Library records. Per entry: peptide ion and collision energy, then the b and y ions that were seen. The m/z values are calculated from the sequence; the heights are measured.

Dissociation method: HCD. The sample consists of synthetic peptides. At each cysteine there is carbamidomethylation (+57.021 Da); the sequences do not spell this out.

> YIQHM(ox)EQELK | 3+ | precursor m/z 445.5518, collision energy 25
BEGIN PEAKS
147.113 | 161 [y1]
260.197 | 250 [y2]
271.640 | 36 [b4++]
277.155 | 196 [b2]
389.239 | 36 [y3]
397.192 | 36 [y6++]
405.213 | 18 [b3]
409.679 | 18 [b6++]
465.721 | 322 [y7++]
473.708 | 36 [b7++]
517.298 | 54 [y4]
529.750 | 536 [y8++]
538.229 | 54 [b8++]
542.272 | 36 [b4]
586.292 | 1000 [y9++]
646.341 | 89 [y5]
793.376 | 143 [y6]
930.435 | 89 [y7]
1075.451 | 18 [b8]
END PEAKS

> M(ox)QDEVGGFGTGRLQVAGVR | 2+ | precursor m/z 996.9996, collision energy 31
BEGIN PEAKS
175.119 | 290 [y1]
276.101 | 50 [b2]
331.209 | 50 [y3]
391.128 | 50 [b3]
402.246 | 70 [y4]
478.293 | 20 [y9++]
501.314 | 40 [y5]
520.171 | 70 [b4]
557.328 | 30 [y11++]
629.373 | 40 [y6]
630.862 | 40 [y12++]
659.373 | 20 [y13++]
687.884 | 50 [y14++]
737.418 | 250 [y15++]
742.457 | 50 [y7]
801.939 | 1000 [y16++]
859.453 | 110 [y17++]
880.351 | 20 [b8]
923.482 | 110 [y18++]
1818.880 | 40 [b18]
END PEAKS

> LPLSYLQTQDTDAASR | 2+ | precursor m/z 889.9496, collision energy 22
BEGIN PEAKS
175.119 | 70 [y1]
211.144 | 160 [b2]
262.151 | 220 [y2]
324.228 | 330 [b3]
333.188 | 180 [y3]
404.225 | 430 [y4]
411.260 | 230 [b4]
519.252 | 160 [y5]
574.324 | 500 [b5]
620.300 | 380 [y6]
687.408 | 700 [b6]
735.327 | 330 [y7]
784.881 | 230 [y14++]
815.466 | 600 [b7]
833.408 | 860 [y15++]
863.385 | 540 [y8]
916.514 | 250 [b8]
964.433 | 1000 [y9]
1044.572 | 180 [b9]
1092.492 | 820 [y10]
1159.599 | 140 [b10]
1205.576 | 610 [y11]
1368.639 | 240 [y12]
1375.674 | 180 [b12]
1455.671 | 270 [y13]
1568.755 | 60 [y14]
END PEAKS

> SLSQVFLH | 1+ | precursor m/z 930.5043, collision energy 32
BEGIN PEAKS
156.077 | 1000 [y1]
201.123 | 300 [b2]
269.161 | 550 [y2]
288.155 | 60 [b3]
416.229 | 770 [y3]
515.282 | 610 [b5]
662.351 | 250 [b6]
730.388 | 120 [y6]
775.435 | 110 [b7]
END PEAKS

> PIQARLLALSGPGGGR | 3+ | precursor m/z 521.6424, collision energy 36
BEGIN PEAKS
175.119 | 90 [y1]
211.144 | 150 [b2]
222.122 | 260 [y5++]
250.632 | 50 [y6++]
283.674 | 110 [b5++]
289.162 | 30 [y3]
339.203 | 40 [b3]
340.216 | 90 [b6++]
346.183 | 240 [y4]
396.758 | 110 [b7++]
432.277 | 90 [b8++]
443.236 | 330 [y5]
500.258 | 330 [y6]
566.341 | 70 [b5]
577.344 | 30 [y12++]
587.290 | 620 [y7]
612.862 | 190 [y13++]
676.891 | 1000 [y14++]
679.425 | 60 [b6]
700.374 | 140 [y8]
733.434 | 500 [y15++]
771.411 | 170 [y9]
792.509 | 80 [b7]
863.546 | 390 [b8]
884.495 | 60 [y10]
976.630 | 60 [b9]
997.579 | 60 [y11]
1120.684 | 30 [b11]
END PEAKS

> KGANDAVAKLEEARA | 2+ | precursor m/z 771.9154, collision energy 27
BEGIN PEAKS
246.156 | 47 [y2]
257.161 | 35 [b3]
317.193 | 624 [y3]
371.204 | 94 [b4]
446.236 | 200 [y4]
486.231 | 494 [b5]
557.268 | 141 [b6]
575.278 | 212 [y5]
586.817 | 35 [y11++]
643.839 | 129 [y12++]
656.336 | 400 [b7]
679.357 | 247 [y13++]
688.362 | 365 [y6]
707.868 | 1000 [y14++]
727.392 | 494 [b14++]
816.457 | 271 [y7]
855.468 | 188 [b9]
887.495 | 753 [y8]
968.552 | 94 [b10]
986.563 | 306 [y9]
1057.600 | 494 [y10]
1097.595 | 153 [b11]
1172.627 | 177 [y11]
1226.638 | 235 [b12]
1286.670 | 94 [y12]
1414.729 | 82 [y14]
END PEAKS

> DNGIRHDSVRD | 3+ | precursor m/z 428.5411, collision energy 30
BEGIN PEAKS
230.077 | 150 [b2]
287.099 | 30 [b3]
290.146 | 30 [y2]
364.670 | 60 [y6++]
389.214 | 70 [y3]
442.720 | 260 [y7++]
476.246 | 320 [y4]
499.262 | 100 [y8++]
527.773 | 1000 [y9++]
584.794 | 160 [y10++]
591.273 | 280 [y5]
728.332 | 60 [y6]
END PEAKS